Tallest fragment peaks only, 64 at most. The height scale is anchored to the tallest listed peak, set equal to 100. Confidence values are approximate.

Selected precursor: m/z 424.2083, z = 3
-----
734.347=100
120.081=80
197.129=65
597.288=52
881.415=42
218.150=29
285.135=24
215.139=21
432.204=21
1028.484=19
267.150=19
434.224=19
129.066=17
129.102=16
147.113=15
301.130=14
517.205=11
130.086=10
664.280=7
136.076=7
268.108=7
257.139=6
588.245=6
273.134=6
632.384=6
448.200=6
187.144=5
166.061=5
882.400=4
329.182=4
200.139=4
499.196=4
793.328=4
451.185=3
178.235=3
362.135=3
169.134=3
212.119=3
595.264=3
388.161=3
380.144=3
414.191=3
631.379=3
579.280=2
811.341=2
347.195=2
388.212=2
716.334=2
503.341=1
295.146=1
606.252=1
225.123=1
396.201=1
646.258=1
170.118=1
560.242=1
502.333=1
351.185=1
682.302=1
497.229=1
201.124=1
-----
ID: EIFFHYSEAK (99%)
Modified residues: none
Chemical formula: C61H83N13O17
Calculated monoisotopic mass: 1269.6030 Da
Backbone bonds with an ion: 8 of 9
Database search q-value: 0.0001
Observed mass: 1269.603 Da
Peak annotations: 147.113: y1 +K, 218.150: y2 +A, 347.195: y3 +E, 434.224: y4 +S, 597.288: y5 +Y, 734.347: y6 +H, 881.415: y7 +F, 1028.484: y8 +F, 129.102: y1-H2O, 130.086: y1-NH3, 200.139: y2-H2O, 201.124: y2-NH3, 329.182: y3-H2O, 579.280: y5-H2O, 716.334: y6-H2O, 432.204: y7-H2O^2, 225.123: b2-H2O, 215.139: a2, 257.139: int(FH-CO), 267.150: int(FF-CO), 273.134: int(HY-CO), 285.135: int(FH), 295.146: int(FF), 301.130: int(HY), 362.135: int(YSE-H2O), 380.144: int(YSE), 388.161: int(HYS), 448.200: int(FHY), 451.185: int(YSEA), 517.205: int(HYSE), 595.264: int(FFHY), 120.081: imm F, 136.076: imm Y

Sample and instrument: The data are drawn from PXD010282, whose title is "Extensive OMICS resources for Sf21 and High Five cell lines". The study's record names Spodoptera frugiperda and Trichoplusia ni. Conditions of this sample: strain: High Five; material: cells; extract: tryptic peptides, high pH reversed-phase prefractionated; method: MaxQuant Andromeda peak list, HCD FTMS. Protease used: trypsin. Note that fragments of known charge are reported as if singly charged.